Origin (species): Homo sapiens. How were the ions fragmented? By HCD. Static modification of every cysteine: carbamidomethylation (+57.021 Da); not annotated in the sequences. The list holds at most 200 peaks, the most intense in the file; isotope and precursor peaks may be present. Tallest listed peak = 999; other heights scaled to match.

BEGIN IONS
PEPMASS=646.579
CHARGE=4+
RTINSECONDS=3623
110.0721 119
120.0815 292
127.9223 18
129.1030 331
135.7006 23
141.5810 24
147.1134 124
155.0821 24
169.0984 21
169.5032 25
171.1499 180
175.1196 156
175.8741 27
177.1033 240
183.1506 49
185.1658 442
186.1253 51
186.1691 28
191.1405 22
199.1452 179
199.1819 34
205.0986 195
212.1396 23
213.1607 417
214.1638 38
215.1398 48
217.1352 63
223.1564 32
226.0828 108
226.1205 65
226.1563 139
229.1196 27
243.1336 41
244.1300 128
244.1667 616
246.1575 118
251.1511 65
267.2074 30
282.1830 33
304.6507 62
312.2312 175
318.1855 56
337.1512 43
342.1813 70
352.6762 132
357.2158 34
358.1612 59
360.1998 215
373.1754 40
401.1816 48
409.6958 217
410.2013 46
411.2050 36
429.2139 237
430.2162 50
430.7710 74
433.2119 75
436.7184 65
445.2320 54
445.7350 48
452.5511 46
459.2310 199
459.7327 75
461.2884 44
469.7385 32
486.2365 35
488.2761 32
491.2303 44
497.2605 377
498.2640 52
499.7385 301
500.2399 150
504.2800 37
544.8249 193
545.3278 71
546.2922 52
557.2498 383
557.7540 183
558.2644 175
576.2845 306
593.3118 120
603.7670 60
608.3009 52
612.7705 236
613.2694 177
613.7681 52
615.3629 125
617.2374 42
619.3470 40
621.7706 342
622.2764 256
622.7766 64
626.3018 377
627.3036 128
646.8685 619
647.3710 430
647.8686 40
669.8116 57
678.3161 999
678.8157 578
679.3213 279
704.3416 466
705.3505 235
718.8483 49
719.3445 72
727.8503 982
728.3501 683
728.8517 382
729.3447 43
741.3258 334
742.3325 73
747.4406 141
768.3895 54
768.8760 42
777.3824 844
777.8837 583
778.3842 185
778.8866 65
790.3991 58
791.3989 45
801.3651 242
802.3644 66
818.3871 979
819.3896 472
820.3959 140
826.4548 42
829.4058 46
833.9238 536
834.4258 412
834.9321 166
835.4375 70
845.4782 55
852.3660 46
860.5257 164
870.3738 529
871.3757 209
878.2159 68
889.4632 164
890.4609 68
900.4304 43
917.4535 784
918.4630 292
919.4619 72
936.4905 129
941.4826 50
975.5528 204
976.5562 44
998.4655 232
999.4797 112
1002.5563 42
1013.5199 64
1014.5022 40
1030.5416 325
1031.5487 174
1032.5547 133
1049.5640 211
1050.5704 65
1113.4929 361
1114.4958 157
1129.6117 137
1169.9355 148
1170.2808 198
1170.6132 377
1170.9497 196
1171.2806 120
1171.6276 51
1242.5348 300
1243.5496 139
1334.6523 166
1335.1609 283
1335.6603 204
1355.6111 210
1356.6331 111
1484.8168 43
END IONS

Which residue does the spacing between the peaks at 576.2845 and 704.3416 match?
Here the gap is 128.0571, a match for glutamine (Q) with its residue mass of 128.0586.

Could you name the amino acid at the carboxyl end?
The residue is arginine (R).

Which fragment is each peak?
175.1196: y1, 246.1575: y2, 360.1998: y3, 497.2605: y4, 626.3018: y5, 741.3258: y6, 870.3738: y7, 998.4655: y8, 499.7385: y8 2+, 1113.4929: y9, 557.2498: y9 2+, 1242.5348: y10, 621.7706: y10 2+, 1355.6111: y11, 678.3161: y11 2+, 452.5511: y11 3+, 727.8503: y12 2+, 777.3824: y13 2+, 833.9238: y14 2+, 829.4058: y21 3+, 342.1813: b3, 429.2139: b4, 576.2845: b5, 704.3416: b6, 818.3871: b7, 917.4535: b8, 1030.5416: b9, 1129.6117: b10, 608.3009: y5-H2O, 304.6507: y5-H2O 2+, 852.3660: y7-H2O, 491.2303: y8-NH3 2+, 612.7705: y10-H2O 2+, 669.8116: y11-NH3 2+, 718.8483: y12-H2O 2+, 719.3445: y12-NH3 2+, 768.3895: y13-H2O 2+, 768.8760: y13-NH3 2+, 177.1033: b2-H2O, 558.2644: b5-H2O, 801.3651: b7-NH3, 900.4304: b8-NH3, 1013.5199: b9-NH3, 889.4632: a8, 171.1499: internal-VV-CO, 185.1658: internal-VL-CO, 199.1452: internal-VV, 213.1607: internal-VL, 215.1398: internal-LE-CO, 243.1336: internal-LE, 244.1300: internal-DK, 312.2312: internal-VLV, 358.1612: internal-LED, 373.1754: internal-EDK, 110.0721: imm. H, 120.0815: imm. F, 186.1691: internal-VL-CO isotope, 214.1638: internal-VL isotope, 430.2162: b4 isotope, 498.2640: y4 isotope, 500.2399: y8 2+ isotope, 557.7540: y9 2+ isotope, 613.2694: y10-H2O 2+ isotope, 613.7681: y10-H2O 2+ 2nd isotope, 622.2764: y10 2+ isotope, 622.7766: y10 2+ 2nd isotope, 627.3036: y5 isotope, 678.8157: y11 2+ isotope, 679.3213: y11 2+ 2nd isotope, 705.3505: b6 isotope, 728.3501: y12 2+ isotope, 728.8517: y12 2+ 2nd isotope, 742.3325: y6 isotope, 777.8837: y13 2+ isotope, 778.3842: y13 2+ 2nd isotope, 778.8866: y13 2+ 3rd isotope, 802.3644: b7-NH3 isotope, 819.3896: b7 isotope, 820.3959: b7 2nd isotope, 834.4258: y14 2+ isotope, 834.9321: y14 2+ 2nd isotope, 835.4375: y14 2+ 3rd isotope, 871.3757: y7 isotope, 890.4609: a8 isotope, 918.4630: b8 isotope, 919.4619: b8 2nd isotope, 1031.5487: b9 isotope, 1032.5547: b9 2nd isotope, 1114.4958: y9 isotope

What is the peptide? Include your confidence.
1) PPFSFQNVLVVLEDKEDEHNAR	0.99

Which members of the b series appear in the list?
b3, b4, b5, b6, b7, b8, b9 and b10.

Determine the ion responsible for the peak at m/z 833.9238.
m/z 833.9238 is identified as y14 2+, representing the last 14 residues (LVVLEDKEDEHNAR), charge 2+.

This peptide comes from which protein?
KN motif and ankyrin repeat domain-containing protein 4 (KANK4, Q5T7N3), residues 250 to 271.